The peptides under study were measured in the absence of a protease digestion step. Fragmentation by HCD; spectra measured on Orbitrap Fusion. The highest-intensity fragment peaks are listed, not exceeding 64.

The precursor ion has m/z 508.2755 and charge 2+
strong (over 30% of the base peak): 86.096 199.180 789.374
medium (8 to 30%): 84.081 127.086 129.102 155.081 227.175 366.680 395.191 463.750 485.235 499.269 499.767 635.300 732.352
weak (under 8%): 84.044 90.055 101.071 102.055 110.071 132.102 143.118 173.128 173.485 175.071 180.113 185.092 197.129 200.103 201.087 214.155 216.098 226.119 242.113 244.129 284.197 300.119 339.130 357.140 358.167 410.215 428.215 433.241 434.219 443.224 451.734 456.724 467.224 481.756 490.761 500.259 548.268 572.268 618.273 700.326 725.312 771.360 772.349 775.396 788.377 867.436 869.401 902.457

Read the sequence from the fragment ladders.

Given a precursor m/z of 508.2755 and a charge of 2+, the neutral mass equals 1014.536 Da.

Reading from the C-terminal end, the y series starts at water plus a proton (19.018):
y1 90.055: +71.037 = A
y? 433.241: +343.186 = an unresolved gap
y? 548.268: +115.027 = D
y? 635.300: +87.032 = S
y? 732.352: +97.052 = P
y? 789.374: +57.022 = G
y? 902.457: +113.083 = L/I
Gap between the last y ion and the whole peptide (MH+): 113.09 = L/I

b ladder as read from the N-terminus, with a proton (1.007) as the base:
b2 227.175: +226.168 = a gap consistent with L/I + L/I
b3 284.197: +57.022 = G

From these steps alone: LLGPSD{343.186}A. Each L may be isoleucine.

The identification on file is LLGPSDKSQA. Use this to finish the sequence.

KSQ weighs 343.186, for the gap of 343.186.
Its calculated mass is 1014.535 Da, and the precursor gives 1014.536.

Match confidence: firm
Fragment matches: 84.044: imm Q-NH3, 84.081: imm K-NH3, 86.096: imm L/I, 90.055: y1, 101.071: imm Q, 127.086: internal-GP-CO, 155.081: internal-GP, 185.092: internal-PS, 199.180: a2, 200.103: y2-H2O, 201.087: y2-NH3, 216.098: internal-SQ, 227.175: b2, 242.113: internal-GPS, 244.129: internal-DK, 284.197: b3, 300.119: internal-PSD, 357.140: internal-GPSD, 358.167: y7-NH3^2+, 366.680: y7^2+, 395.191: y8^2+, 428.215: internal-PSDK, 433.241: y4, 443.224: y9-NH3^2+, 451.734: y9^2+, 463.750: b9^2+, 499.269: parent-H2O^2+, 499.767: parent-NH3^2+, 548.268: y5, 618.273: y6-NH3, 635.300: y6, 732.352: y7, 771.360: y8-H2O, 772.349: y8-NH3, 789.374: y8, 902.457: y9